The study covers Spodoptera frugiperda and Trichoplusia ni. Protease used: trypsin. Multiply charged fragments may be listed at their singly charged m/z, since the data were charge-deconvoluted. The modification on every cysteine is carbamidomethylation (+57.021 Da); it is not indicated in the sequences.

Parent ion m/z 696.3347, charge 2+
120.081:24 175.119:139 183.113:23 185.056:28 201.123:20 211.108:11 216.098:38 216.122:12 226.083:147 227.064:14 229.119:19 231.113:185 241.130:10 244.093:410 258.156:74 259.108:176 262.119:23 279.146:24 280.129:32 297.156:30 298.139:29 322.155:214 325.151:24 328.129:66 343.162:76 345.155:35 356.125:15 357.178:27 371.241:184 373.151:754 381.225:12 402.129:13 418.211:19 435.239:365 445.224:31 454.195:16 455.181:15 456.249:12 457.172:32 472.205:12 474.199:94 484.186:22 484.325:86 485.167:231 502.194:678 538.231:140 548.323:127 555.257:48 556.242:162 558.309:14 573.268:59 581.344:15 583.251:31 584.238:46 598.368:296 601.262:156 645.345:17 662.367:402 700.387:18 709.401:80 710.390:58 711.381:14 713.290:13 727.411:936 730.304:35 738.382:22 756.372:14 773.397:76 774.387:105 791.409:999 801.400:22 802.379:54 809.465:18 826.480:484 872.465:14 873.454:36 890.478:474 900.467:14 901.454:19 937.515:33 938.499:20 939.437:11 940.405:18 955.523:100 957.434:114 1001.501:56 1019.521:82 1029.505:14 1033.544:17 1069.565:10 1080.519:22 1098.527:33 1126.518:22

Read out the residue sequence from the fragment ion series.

Precursor record: m/z 696.3347 | charge 2+ | neutral mass 1390.655 Da.

Here is the y series, read from the C-terminus and starting from water plus a proton (19.018):
y1 175.119: +156.101 = R
y2 322.155: +147.036 = M(+15.99)
y3 435.239: +113.084 = L/I
y4 548.323: +113.084 = L/I
y5 662.367: +114.044 = N
y6 791.409: +129.042 = E
y7 890.478: +99.069 = V
y8 1019.521: +129.043 = E
End of the y ladder to MH+: 372.14 = tentatively W + W

b series, read from the N-terminus, beginning at a proton (1.007):
b2 259.108: +258.101 = tentatively E + E
b3 373.151: +114.043 = N
b4 502.194: +129.043 = E
b5 601.262: +99.068 = V
b6 730.304: +129.042 = E
b8 957.434: +227.130 = a gap consistent with A + R, or L/I + N, or Q + V
Last b ion to MH+ minus water: 416.22 = a gap that this step does not resolve

Combined: [gap 258.101]NEVENLLM[+15.9949]R. These steps give only the mass of each gap. Each L may be isoleucine.

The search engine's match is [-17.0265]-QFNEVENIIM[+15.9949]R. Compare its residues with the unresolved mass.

The gap of 258.101 is [-17.0265]-QF, calculated 258.100.
The whole peptide comes to 1390.655 Da, against 1390.655 measured.

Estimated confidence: 99%
Peak assignments: 175.119 is y1, 322.155 is y2, 435.239 is y3, 548.323 is y4, 662.367 is y5, 791.409 is y6, 890.478 is y7, 1019.521 is y8, 259.108 is b2, 373.151 is b3, 502.194 is b4, 601.262 is b5, 730.304 is b6, 957.434 is b8, 258.156 is y2-CH4SO, 371.241 is y3-CH4SO, 418.211 is y3-NH3, 484.325 is y4-CH4SO, 598.368 is y5-CH4SO, 645.345 is y5-NH3, 727.411 is y6-CH4SO, 773.397 is y6-H2O, 774.387 is y6-NH3, 826.480 is y7-CH4SO, 872.465 is y7-H2O, 873.454 is y7-NH3, 955.523 is y8-CH4SO, 1001.501 is y8-H2O, 1069.565 is y9-CH4SO, 356.125 is b3-NH3, 484.186 is b4-H2O, 485.167 is b4-NH3, 583.251 is b5-H2O, 584.238 is b5-NH3, 940.405 is b8-NH3, 231.113 is a2, 345.155 is a3, 474.199 is a4, 573.268 is a5, 201.123 is EV-CO internal, 211.108 is EV-H2O internal, 216.098 is NE-CO internal, 226.083 is NE-H2O internal, 229.119 is EV internal, 244.093 is NE internal, 262.119 is FN internal, 325.151 is NEV-H2O internal, 343.162 is NEV internal, 357.178 is ENI internal, 456.249 is VENI internal, 472.205 is NEVE internal, 120.081 is imm. F